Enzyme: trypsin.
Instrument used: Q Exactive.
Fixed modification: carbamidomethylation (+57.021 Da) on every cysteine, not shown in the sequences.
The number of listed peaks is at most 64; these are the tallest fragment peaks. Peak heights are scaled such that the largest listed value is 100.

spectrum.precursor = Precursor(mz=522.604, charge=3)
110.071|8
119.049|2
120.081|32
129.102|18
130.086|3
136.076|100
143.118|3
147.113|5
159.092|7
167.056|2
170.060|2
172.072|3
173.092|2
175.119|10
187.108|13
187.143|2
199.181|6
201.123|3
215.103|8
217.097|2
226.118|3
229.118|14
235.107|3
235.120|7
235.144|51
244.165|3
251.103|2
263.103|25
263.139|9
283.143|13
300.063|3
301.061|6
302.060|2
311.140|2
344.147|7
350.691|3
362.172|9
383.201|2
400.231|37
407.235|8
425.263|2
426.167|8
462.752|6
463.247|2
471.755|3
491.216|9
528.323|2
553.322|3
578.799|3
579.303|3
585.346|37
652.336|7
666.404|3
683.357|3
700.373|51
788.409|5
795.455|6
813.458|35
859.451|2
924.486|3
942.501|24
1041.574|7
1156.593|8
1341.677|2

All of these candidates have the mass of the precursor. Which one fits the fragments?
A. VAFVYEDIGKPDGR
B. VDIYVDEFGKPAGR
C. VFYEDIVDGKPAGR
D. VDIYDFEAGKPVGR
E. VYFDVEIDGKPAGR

VYFDVEIDGKPAGR, labeled E.

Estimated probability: 99%
Fragment annotation:
immonium F	120.081
immonium Y	136.076
y1	175.119
internal DV-CO	187.108
internal VE-CO	201.123
internal DV	215.103
internal PAG	226.118
internal VE	229.118
internal FD-CO	235.107
a2	235.144
internal FD	263.103
b2	263.139
internal YF-CO	283.143
internal YF	311.140
internal DVE	344.147
y7++	350.691
internal FDV	362.172
y4-NH3	383.201
y4	400.231
y8++	407.235
internal YFD	426.167
y9-H2O++	462.752
y9++	471.755
internal FDVE	491.216
y5	528.323
y11++	578.799
y11++ iso1	579.303
y6	585.346
y12++	652.336
y7	700.373
y8-H2O	795.455
y8	813.458
y9-H2O	924.486
y9	942.501
y10	1041.574
y11	1156.593
Likely co-fragmented peptide: NGLLLPHTTTDQELQHLR [z=4] - b2 172.072, y3 425.263, y4 553.322, y5 666.404, y11 1341.677